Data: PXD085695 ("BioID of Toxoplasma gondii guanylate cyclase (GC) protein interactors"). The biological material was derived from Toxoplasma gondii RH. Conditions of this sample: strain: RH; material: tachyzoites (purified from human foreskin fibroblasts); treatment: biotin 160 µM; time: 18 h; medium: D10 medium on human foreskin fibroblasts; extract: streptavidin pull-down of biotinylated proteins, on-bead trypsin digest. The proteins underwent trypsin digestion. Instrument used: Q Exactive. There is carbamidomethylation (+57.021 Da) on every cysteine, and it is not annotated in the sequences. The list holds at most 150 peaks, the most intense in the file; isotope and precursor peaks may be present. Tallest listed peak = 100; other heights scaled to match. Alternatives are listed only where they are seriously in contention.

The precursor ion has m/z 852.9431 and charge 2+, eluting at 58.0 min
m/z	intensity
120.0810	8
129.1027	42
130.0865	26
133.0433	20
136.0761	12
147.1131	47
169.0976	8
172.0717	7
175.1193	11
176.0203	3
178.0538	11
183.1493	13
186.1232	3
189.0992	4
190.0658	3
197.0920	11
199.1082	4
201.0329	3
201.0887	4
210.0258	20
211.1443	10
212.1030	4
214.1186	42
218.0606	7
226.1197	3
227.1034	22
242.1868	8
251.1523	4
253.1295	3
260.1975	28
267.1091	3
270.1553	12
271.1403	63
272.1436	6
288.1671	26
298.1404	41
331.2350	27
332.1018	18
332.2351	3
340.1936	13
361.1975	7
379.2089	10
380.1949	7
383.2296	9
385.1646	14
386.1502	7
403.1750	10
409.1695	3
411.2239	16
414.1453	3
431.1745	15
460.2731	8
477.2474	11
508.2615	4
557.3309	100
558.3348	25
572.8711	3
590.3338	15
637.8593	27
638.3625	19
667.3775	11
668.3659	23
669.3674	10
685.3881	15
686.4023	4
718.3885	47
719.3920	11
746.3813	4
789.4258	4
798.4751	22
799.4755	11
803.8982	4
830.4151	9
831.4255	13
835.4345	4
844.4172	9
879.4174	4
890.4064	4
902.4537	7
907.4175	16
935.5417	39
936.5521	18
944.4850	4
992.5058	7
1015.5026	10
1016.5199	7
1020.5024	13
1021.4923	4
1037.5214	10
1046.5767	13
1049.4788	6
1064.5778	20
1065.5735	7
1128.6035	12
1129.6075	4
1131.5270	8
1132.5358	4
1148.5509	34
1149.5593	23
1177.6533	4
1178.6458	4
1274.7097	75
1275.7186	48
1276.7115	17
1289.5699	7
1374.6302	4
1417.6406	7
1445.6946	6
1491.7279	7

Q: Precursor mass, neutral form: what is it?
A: The m/z less the proton mass (1.00728), all multiplied by 2, is 1703.872 Da.

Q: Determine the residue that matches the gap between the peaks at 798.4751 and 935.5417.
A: That is a gap of 137.0666, so it matches histidine (H) (residue mass 137.0589).

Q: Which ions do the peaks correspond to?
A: y1-H2O (129.1027), y1-NH3 (130.0865), C(cam) immonium (133.0433), y1 (147.1131), NG internal (172.0717), PL-CO internal (183.1493), a2 (186.1232), GC-CO internal (190.0658), b2-NH3 (197.0920), PE-CO internal (199.1082), EA internal (201.0887), PL internal (211.1443), b2 (214.1186), GC internal (218.0606), QP internal (226.1197), PE internal (227.1034), y2-H2O (242.1868), HL internal (251.1523), b3-H2O (253.1295), y2 (260.1975), EH internal (267.1091), b3 (271.1403), b3 13C (272.1436), PEA internal (298.1404), y3 (331.2350), NGC internal (332.1018), y3 13C (332.2351), HLQ internal (379.2089), LEH internal (380.1949), a4 (403.1750), PEAL internal (411.2239), b4-NH3 (414.1453), b4 (431.1745), y4 (460.2731), PLEH internal (477.2474), y5 (557.3309), y5 13C (558.3348), PLEHL internal (590.3338), y11^2 (637.8593), y11^2 13C (638.3625), y6-H2O (667.3775), y6-NH3 (668.3659), y6-NH3 13C (669.3674), y6 (685.3881), PLEHLQ internal (718.3885), PLEHLQ internal 13C (719.3920), y13^2 (746.3813), y7 (798.4751), y7 13C (799.4755), prec-NH3^2 (844.4172), a8 (879.4174), b8 (907.4175), y8 (935.5417), y8 13C (936.5521), a9 (992.5058), b9 (1020.5024), y9-H2O (1046.5767), y9 (1064.5778), y9 13C (1065.5735), b10-NH3 (1131.5270), b10-NH3 13C (1132.5358), b10 (1148.5509), b10 13C (1149.5593), y10 (1177.6533), y11 (1274.7097), y11 13C (1275.7186), y11 13C2 (1276.7115), b12 (1374.6302), b13 (1445.6946)

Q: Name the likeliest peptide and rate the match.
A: VNGCPLEHLQPEALK, 99%

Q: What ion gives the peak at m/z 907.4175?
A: Peak at m/z 907.4175, assigned b8: the first 8 residues (VNGCPLEH), charge 1+.

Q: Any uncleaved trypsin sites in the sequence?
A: No missed cleavages.

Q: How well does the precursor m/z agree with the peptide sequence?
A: The m/z should be 852.9405 in theory, so the error is +3.0 ppm.

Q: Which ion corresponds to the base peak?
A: That peak, m/z 557.3309, is y5: the last 5 residues (PEALK), charge 1+.